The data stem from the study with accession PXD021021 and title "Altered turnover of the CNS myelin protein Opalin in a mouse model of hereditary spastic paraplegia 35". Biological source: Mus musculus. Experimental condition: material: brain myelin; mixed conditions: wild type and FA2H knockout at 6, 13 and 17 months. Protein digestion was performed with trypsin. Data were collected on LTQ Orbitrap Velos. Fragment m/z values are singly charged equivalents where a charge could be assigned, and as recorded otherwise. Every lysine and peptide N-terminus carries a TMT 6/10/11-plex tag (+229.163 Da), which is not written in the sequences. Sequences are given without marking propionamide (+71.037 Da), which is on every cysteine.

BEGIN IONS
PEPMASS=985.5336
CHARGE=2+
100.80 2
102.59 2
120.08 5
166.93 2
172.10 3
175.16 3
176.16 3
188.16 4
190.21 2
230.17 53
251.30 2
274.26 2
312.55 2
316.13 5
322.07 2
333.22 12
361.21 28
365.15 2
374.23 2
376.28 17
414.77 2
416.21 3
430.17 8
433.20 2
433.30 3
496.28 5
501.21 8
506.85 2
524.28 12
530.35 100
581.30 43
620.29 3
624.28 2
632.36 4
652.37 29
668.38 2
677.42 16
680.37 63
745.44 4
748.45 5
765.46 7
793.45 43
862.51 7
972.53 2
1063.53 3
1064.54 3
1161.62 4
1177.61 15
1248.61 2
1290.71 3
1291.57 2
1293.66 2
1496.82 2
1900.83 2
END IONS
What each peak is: 376.28 -> y1 | 433.30 -> y2 | 530.35 -> y3 | 677.42 -> y4 | 748.45 -> y5 | 862.51 -> y6 | 1177.61 -> y8 | 1290.71 -> y9 | 361.21 -> b1 | 524.28 -> b2 | 581.30 -> b3 | 680.37 -> b4 | 793.45 -> b5 | 1293.66 -> b9 | 1063.53 -> y7-NH3 | 333.22 -> a1 | 496.28 -> a2 | 652.37 -> a4 | 765.46 -> a5 | 316.13 -> int(PW(diox)) | 430.17 -> int(PW(diox)N) | 501.21 -> int(PW(diox)NA) | 120.08 -> immonium F | 230.17 -> intact tag
Candidates: {"MYGVLPW(diox)NAFPGK": "90%"}
Chemical formula: C88[13C]8H142N18[15N]2O22S | Error: -0.6 ppm | Share of listed intensity explained: 86% | Backbone bonds with an ion: 11 of 12 | From protein: Myelin proteolipid protein (Plp1, P60202) | Protein positions: 206-218 | Precursor neutral mass: 1969.053 Da | Order not shown by the fragments: P6-W7